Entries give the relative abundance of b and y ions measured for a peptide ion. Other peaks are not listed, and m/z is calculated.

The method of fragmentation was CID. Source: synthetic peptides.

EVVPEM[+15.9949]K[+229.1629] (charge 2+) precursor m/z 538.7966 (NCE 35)
m_z=229.118 | RelativeIntensity=300 | id=b2
m_z=328.187 | RelativeIntensity=300 | id=b3
m_z=375.207 | RelativeIntensity=10000 | id=y4++
m_z=376.276 | RelativeIntensity=400 | id=y1
m_z=425.239 | RelativeIntensity=1500 | id=b4
m_z=474.275 | RelativeIntensity=100 | id=y6++
m_z=523.311 | RelativeIntensity=1100 | id=y2
m_z=652.354 | RelativeIntensity=100 | id=y3
m_z=749.406 | RelativeIntensity=1801 | id=y4

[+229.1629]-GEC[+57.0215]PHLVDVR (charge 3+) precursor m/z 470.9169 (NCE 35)
m_z=175.119 | RelativeIntensity=519 | id=y1
m_z=274.187 | RelativeIntensity=10000 | id=y2
m_z=405.692 | RelativeIntensity=5195 | id=b5++
m_z=416.234 | RelativeIntensity=260 | id=b2
m_z=462.234 | RelativeIntensity=390 | id=b6++
m_z=488.283 | RelativeIntensity=390 | id=y4
m_z=498.258 | RelativeIntensity=260 | id=y8++
m_z=511.768 | RelativeIntensity=779 | id=b7++
m_z=562.779 | RelativeIntensity=130 | id=y9++
m_z=569.282 | RelativeIntensity=7534 | id=b8++
m_z=576.265 | RelativeIntensity=779 | id=b3
m_z=601.367 | RelativeIntensity=779 | id=y5
m_z=618.816 | RelativeIntensity=130 | id=b9++
m_z=810.377 | RelativeIntensity=260 | id=b5

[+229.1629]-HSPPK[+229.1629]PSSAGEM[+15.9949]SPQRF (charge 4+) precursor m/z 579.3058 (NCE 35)
m_z=274.153 | RelativeIntensity=1100 | id=y4++
m_z=317.669 | RelativeIntensity=400 | id=y5++
m_z=322.187 | RelativeIntensity=900 | id=y2
m_z=335.880 | RelativeIntensity=600 | id=b5+++
m_z=367.229 | RelativeIntensity=400 | id=b1
m_z=368.231 | RelativeIntensity=300 | id=b6+++
m_z=391.187 | RelativeIntensity=900 | id=y6++
m_z=397.241 | RelativeIntensity=400 | id=b7+++
m_z=426.252 | RelativeIntensity=600 | id=b8+++
m_z=450.246 | RelativeIntensity=2800 | id=y3
m_z=454.261 | RelativeIntensity=800 | id=b2
m_z=455.708 | RelativeIntensity=400 | id=y7++
m_z=468.938 | RelativeIntensity=1700 | id=b10+++
m_z=484.219 | RelativeIntensity=900 | id=y8++
m_z=503.316 | RelativeIntensity=7598 | id=b5++
m_z=511.952 | RelativeIntensity=7002 | id=b11+++
m_z=519.737 | RelativeIntensity=400 | id=y9++
m_z=547.299 | RelativeIntensity=5601 | id=y4
m_z=551.314 | RelativeIntensity=600 | id=b3
m_z=556.286 | RelativeIntensity=900 | id=y13+++
m_z=560.964 | RelativeIntensity=10000 | id=b12+++
m_z=563.253 | RelativeIntensity=6401 | id=y10++
m_z=589.975 | RelativeIntensity=2900 | id=b13+++
m_z=595.358 | RelativeIntensity=600 | id=b7++
m_z=606.769 | RelativeIntensity=100 | id=y11++
m_z=620.987 | RelativeIntensity=1500 | id=y15+++
m_z=622.326 | RelativeIntensity=300 | id=b14+++
m_z=634.331 | RelativeIntensity=3701 | id=y5
m_z=638.874 | RelativeIntensity=900 | id=b8++
m_z=648.367 | RelativeIntensity=100 | id=b4
m_z=649.998 | RelativeIntensity=300 | id=y16+++
m_z=655.296 | RelativeIntensity=1899 | id=y12++
m_z=665.012 | RelativeIntensity=2000 | id=b15+++
m_z=674.393 | RelativeIntensity=4199 | id=b9++
m_z=702.904 | RelativeIntensity=2200 | id=b10++
m_z=717.046 | RelativeIntensity=2500 | id=b16+++
m_z=767.425 | RelativeIntensity=5601 | id=b11++
m_z=781.366 | RelativeIntensity=1500 | id=y6
m_z=840.943 | RelativeIntensity=900 | id=b12++
m_z=882.451 | RelativeIntensity=200 | id=y14++
m_z=884.459 | RelativeIntensity=1000 | id=b13++
m_z=910.409 | RelativeIntensity=300 | id=y7
m_z=967.430 | RelativeIntensity=800 | id=y8

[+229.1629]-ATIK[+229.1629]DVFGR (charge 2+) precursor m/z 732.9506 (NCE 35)
m_z=232.140 | RelativeIntensity=100 | id=y2
m_z=301.207 | RelativeIntensity=700 | id=b1
m_z=379.209 | RelativeIntensity=500 | id=y3
m_z=402.255 | RelativeIntensity=500 | id=b2
m_z=436.802 | RelativeIntensity=100 | id=b4++
m_z=475.785 | RelativeIntensity=100 | id=y6++
m_z=478.277 | RelativeIntensity=8501 | id=y4
m_z=494.316 | RelativeIntensity=2200 | id=b5++
m_z=515.339 | RelativeIntensity=400 | id=b3
m_z=532.327 | RelativeIntensity=300 | id=y7++
m_z=543.850 | RelativeIntensity=700 | id=b6++
m_z=582.851 | RelativeIntensity=800 | id=y8++
m_z=593.304 | RelativeIntensity=700 | id=y5
m_z=617.384 | RelativeIntensity=1000 | id=b7++
m_z=645.895 | RelativeIntensity=1500 | id=b8++
m_z=872.597 | RelativeIntensity=600 | id=b4
m_z=950.562 | RelativeIntensity=600 | id=y6
m_z=987.624 | RelativeIntensity=10000 | id=b5
m_z=1063.646 | RelativeIntensity=400 | id=y7
m_z=1086.692 | RelativeIntensity=400 | id=b6
m_z=1164.694 | RelativeIntensity=1100 | id=y8
m_z=1233.761 | RelativeIntensity=300 | id=b7
m_z=1290.782 | RelativeIntensity=1100 | id=b8

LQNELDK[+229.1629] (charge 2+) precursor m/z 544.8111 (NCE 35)
m_z=242.150 | RelativeIntensity=3301 | id=b2
m_z=356.193 | RelativeIntensity=1000 | id=b3
m_z=367.218 | RelativeIntensity=200 | id=y4++
m_z=376.276 | RelativeIntensity=5498 | id=y1
m_z=424.240 | RelativeIntensity=800 | id=y5++
m_z=485.235 | RelativeIntensity=3899 | id=b4
m_z=488.269 | RelativeIntensity=1801 | id=y6++
m_z=491.303 | RelativeIntensity=9102 | id=y2
m_z=598.320 | RelativeIntensity=2400 | id=b5
m_z=604.387 | RelativeIntensity=7402 | id=y3
m_z=713.346 | RelativeIntensity=1899 | id=b6
m_z=733.429 | RelativeIntensity=2200 | id=y4
m_z=847.472 | RelativeIntensity=10000 | id=y5

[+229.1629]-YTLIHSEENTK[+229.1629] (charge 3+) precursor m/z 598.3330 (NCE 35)
m_z=376.276 | RelativeIntensity=1600 | id=y1
m_z=393.234 | RelativeIntensity=100 | id=b1
m_z=429.258 | RelativeIntensity=4199 | id=b5++
m_z=468.745 | RelativeIntensity=100 | id=y6++
m_z=472.774 | RelativeIntensity=3201 | id=b6++
m_z=477.323 | RelativeIntensity=1700 | id=y2
m_z=494.281 | RelativeIntensity=300 | id=b2
m_z=537.295 | RelativeIntensity=4900 | id=b7++
m_z=591.366 | RelativeIntensity=1801 | id=y3
m_z=593.817 | RelativeIntensity=200 | id=y8++
m_z=601.816 | RelativeIntensity=500 | id=b8++
m_z=607.365 | RelativeIntensity=1801 | id=b3
m_z=650.359 | RelativeIntensity=500 | id=y9++
m_z=658.838 | RelativeIntensity=2400 | id=b9++
m_z=700.883 | RelativeIntensity=1000 | id=y10++
m_z=709.362 | RelativeIntensity=800 | id=b10++
m_z=720.449 | RelativeIntensity=10000 | id=b4
m_z=849.452 | RelativeIntensity=1801 | id=y5
m_z=857.508 | RelativeIntensity=1400 | id=b5
m_z=936.484 | RelativeIntensity=3000 | id=y6
m_z=1073.583 | RelativeIntensity=200 | id=b7